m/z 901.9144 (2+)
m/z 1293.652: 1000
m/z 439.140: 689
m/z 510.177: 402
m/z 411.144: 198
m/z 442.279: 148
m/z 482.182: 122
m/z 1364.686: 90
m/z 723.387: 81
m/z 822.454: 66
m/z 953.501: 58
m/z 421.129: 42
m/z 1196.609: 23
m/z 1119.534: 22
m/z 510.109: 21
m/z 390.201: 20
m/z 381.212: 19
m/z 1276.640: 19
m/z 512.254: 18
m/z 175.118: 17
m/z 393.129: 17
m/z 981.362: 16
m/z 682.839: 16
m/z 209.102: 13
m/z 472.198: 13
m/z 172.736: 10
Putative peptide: C(pyrocam)GTHAPGWMVGSHPGLR
Certainty: favoured
Measured neutral mass: 1801.814 Da
Labelled peaks:
y(1) 175.12
internal HA 209.10
a(4) 411.14
b(4)-H2O 421.13
b(4) 439.14
y(4) 442.28
internal PGWM 472.20
b(9)-H2O²⁺ 482.18
b(5) 510.18
y(13)²⁺ 682.84
y(7) 723.39
y(8) 822.45
y(9) 953.50
b(9) 981.36
y(11) 1196.61
y(12)-NH3 1276.64
y(12) 1293.65
y(13) 1364.69

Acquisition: Taxonomy: Nematostella vectensis. The digest was prepared with trypsin. Note that the instrument was Q Exactive. Processing: isotope clusters collapsed and converted to charge 1; other peaks left as measured.